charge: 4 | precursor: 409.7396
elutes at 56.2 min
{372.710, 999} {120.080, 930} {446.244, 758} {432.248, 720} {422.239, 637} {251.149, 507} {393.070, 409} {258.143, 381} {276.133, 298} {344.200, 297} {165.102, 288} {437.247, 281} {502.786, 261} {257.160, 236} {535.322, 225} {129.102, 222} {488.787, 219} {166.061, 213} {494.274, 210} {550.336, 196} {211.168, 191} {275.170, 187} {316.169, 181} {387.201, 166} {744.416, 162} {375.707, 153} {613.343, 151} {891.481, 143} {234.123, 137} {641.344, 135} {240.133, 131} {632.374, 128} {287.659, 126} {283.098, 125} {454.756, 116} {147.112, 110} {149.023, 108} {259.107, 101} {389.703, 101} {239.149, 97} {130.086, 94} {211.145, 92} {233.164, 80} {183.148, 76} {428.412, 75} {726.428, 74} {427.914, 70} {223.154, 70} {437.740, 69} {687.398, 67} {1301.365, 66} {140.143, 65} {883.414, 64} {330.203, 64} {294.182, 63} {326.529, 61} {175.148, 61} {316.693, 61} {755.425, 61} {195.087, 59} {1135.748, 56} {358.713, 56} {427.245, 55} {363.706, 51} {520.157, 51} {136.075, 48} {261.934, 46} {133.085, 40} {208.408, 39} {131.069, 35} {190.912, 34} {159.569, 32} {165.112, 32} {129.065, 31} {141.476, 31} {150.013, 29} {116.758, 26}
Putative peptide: IHSVLHGFIPLFQK (0.99)
Mods: none | Precursor mass error: -0.2 ppm | Intensity explained: 57% | Backbone bonds with an ion: 11 of 13 | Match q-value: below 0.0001 | Source protein: Transmembrane protein 40 (TMEM40, A0A8C0TGR4) | Position in protein: 178-191 | Species: Canis lupus | Observed mass: 1634.929 Da | Order not shown by the fragments: I1-H2, S3-V4
Fragment annotation:
120.080 Imm-F
129.102 y1-H2O+
130.086 y1-NH3+
147.112 y1+
183.148 IP-CO internal
195.087 HG internal
211.145 IP internal
223.154 a2+
251.149 b2+
257.160 y2-H2O+
258.143 y2-NH3+
275.170 y2+
276.133 FQ internal
316.693 y5++
344.200 b6++
363.706 b7-H2O++
372.710 b7++
422.239 y3+
437.247 b4+
446.244 b8++
502.786 b9++
535.322 y4+
550.336 b5+
632.374 y5+
687.398 b6+
744.416 b7+
891.481 b8+

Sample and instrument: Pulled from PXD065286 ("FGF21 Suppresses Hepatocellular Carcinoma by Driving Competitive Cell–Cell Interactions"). Sample species: Canis lupus familiaris. Experimental condition: strain: MDCK; material: cells; genotype: FLAG-tagged ASK1 stable expression with tetracycline-inducible Scrib shRNA; extract: biotin switch, anti-FLAG immunoprecipitation of ASK1, trypsin digest. enzyme=trypsin. For these measurements the instrument was Q Exactive.